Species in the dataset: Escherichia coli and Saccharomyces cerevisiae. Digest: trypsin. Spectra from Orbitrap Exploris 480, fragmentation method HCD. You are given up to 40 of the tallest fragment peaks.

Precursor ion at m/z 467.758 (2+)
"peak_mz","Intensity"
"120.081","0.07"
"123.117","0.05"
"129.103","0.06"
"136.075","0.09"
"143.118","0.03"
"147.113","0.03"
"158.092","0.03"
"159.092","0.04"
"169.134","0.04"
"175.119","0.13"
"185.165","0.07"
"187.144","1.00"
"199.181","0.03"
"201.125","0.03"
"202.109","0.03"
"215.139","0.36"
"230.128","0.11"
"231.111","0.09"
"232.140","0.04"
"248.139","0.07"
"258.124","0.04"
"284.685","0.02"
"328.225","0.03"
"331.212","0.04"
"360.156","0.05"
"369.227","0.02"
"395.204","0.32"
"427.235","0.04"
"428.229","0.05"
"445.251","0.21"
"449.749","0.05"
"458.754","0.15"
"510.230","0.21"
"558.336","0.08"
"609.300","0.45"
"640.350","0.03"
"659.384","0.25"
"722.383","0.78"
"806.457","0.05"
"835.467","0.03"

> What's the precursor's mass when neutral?
It comes to 933.501 Da, via (m/z − 1.00728) × 2.

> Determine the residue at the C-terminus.
Arginine, i.e. R.

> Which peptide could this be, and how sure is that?
QFTINVGR (confidence 0.99)

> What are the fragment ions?
y6+ at 659.384, y4+ at 445.251, precursor-H2O++ at 458.754, y1+ at 175.119, y5+ at 558.336, a2+ at 248.139, imm. F at 120.081, y7+ at 806.457, b3-NH3+ at 360.156, y4-NH3+ at 428.229, y2+ at 232.140, y3+ at 331.212, b2-H2O+ at 258.124, y1-NH3+ at 158.092

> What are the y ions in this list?
y1, y2, y3, y4, y5, y6 and y7.